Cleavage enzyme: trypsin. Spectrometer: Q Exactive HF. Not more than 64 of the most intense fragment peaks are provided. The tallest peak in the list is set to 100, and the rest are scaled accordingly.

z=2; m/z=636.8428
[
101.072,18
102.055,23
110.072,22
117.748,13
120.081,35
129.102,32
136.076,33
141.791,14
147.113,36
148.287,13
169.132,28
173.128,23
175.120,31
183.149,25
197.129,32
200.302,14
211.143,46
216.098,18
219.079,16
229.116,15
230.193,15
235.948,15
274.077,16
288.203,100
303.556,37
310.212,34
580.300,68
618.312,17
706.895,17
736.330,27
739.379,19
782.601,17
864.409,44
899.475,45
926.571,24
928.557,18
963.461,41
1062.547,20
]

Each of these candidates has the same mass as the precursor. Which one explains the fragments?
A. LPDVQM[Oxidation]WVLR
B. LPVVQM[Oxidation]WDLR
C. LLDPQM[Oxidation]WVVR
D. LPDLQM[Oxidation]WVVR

Choice B, LPVVQM[Oxidation]WDLR.

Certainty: 99%
Peaks accounted for:
101.072 immonium Q
169.132 int(PV-CO)
175.120 y1
183.149 a2
197.129 int(PV)
211.143 b2
288.203 y2
310.212 b3
580.300 y9^2
736.330 y5
864.409 y6
899.475 y7-CH4SO
963.461 y7
1062.547 y8